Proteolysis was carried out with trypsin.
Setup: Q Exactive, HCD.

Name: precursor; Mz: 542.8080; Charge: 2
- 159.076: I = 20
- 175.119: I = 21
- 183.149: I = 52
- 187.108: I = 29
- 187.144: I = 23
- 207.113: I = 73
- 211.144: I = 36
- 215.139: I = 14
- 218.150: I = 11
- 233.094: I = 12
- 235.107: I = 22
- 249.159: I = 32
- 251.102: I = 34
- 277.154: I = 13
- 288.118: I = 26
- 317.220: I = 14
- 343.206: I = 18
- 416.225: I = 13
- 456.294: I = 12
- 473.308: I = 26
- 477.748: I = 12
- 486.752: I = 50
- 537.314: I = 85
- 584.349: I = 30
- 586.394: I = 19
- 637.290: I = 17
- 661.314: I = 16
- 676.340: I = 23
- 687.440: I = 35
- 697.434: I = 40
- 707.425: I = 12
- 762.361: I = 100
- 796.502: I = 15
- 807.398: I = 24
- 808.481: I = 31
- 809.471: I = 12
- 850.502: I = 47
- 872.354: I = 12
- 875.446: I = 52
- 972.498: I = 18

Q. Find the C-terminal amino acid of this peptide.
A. Lysine, written K.

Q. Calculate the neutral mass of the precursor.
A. With 1.00728 as the proton mass, (m/z − 1.00728) × 2 = 1083.601 Da.

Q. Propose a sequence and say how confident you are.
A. AYYTIGVVAK (confidence 0.99)

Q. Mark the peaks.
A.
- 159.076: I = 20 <none>
- 175.119: I = 21 <none>
- 183.149: I = 52 <none>
- 187.108: I = 29 <none>
- 187.144: I = 23 <none>
- 207.113: I = 73 <a2+>
- 211.144: I = 36 <none>
- 215.139: I = 14 <none>
- 218.150: I = 11 <y2+>
- 233.094: I = 12 <none>
- 235.107: I = 22 <b2+>
- 249.159: I = 32 <none>
- 251.102: I = 34 <none>
- 277.154: I = 13 <none>
- 288.118: I = 26 <none>
- 317.220: I = 14 <y3+>
- 343.206: I = 18 <none>
- 416.225: I = 13 <none>
- 456.294: I = 12 <none>
- 473.308: I = 26 <y5+>
- 477.748: I = 12 <none>
- 486.752: I = 50 <none>
- 537.314: I = 85 <none>
- 584.349: I = 30 <none>
- 586.394: I = 19 <y6+>
- 637.290: I = 17 <none>
- 661.314: I = 16 <none>
- 676.340: I = 23 <none>
- 687.440: I = 35 <y7+>
- 697.434: I = 40 <none>
- 707.425: I = 12 <none>
- 762.361: I = 100 <none>
- 796.502: I = 15 <none>
- 807.398: I = 24 <none>
- 808.481: I = 31 <none>
- 809.471: I = 12 <none>
- 850.502: I = 47 <y8+>
- 872.354: I = 12 <none>
- 875.446: I = 52 <none>
- 972.498: I = 18 <none>

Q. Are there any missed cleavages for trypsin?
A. There are none.